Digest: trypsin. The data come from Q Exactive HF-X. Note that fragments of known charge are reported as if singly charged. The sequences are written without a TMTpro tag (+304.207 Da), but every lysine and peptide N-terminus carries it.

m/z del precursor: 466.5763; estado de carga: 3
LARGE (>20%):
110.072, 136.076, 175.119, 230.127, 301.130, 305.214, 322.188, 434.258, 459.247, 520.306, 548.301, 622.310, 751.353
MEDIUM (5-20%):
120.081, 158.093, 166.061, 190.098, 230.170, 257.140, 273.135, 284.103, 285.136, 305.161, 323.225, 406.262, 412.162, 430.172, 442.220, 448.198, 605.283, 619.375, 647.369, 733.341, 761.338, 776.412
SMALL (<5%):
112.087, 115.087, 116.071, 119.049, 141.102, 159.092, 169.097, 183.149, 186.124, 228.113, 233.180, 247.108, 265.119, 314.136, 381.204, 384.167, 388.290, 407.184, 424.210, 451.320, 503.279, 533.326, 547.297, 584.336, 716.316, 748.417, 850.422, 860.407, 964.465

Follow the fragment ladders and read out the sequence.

Converting the precursor at m/z 466.5763 (3+) to neutral mass gives 1396.707 Da.

In the y series, reading runs from the C-terminus and begins at water plus a proton (19.018):
y1 175.119: +156.101 = R
y2 322.188: +147.069 = F
y3 459.247: +137.059 = H
y4 622.310: +163.063 = Y
y5 751.353: +129.043 = E
y6 850.422: +99.069 = V
y7 964.465: +114.043 = N
Step from the last y ion to MH+: 433.25 = E with the terminal +304.21

The b ions, taken from the N-terminus, build up from a proton (1.007):
b1 434.258: +433.251 = E with the terminal +304.21
b2 548.301: +114.043 = N
b3 647.369: +99.068 = V
b4 776.412: +129.043 = E

The matched peptide is ENVEYHFR, calculated mass 1396.706 Da.

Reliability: firm, 99%
Peak assignments:
- y(1), 175.119
- y(2), 322.188
- y(3), 459.247
- y(3)++, 230.127
- y(4), 622.310
- y(5), 751.353
- y(6), 850.422
- y(7), 964.465
- b(1), 434.258
- b(2), 548.301
- b(3), 647.369
- b(4), 776.412
- y(1)-NH3, 158.093
- y(2)-NH3, 305.161
- y(3)-NH3, 442.220
- y(4)-NH3, 605.283
- y(5)-H2O, 733.341
- a(1), 406.262
- a(2), 520.306
- a(3), 619.375
- a(4), 748.417
- internal HF-CO, 257.140
- internal YH-CO, 273.135
- internal HF, 285.136
- internal YH, 301.130
- internal EYH-H2O, 412.162
- internal EYH, 430.172
- internal YHF, 448.198
- imm. H, 110.072
- imm. R-NH3, 112.087
- imm. F, 120.081
- imm. Y, 136.076
- cleaved tag, 305.214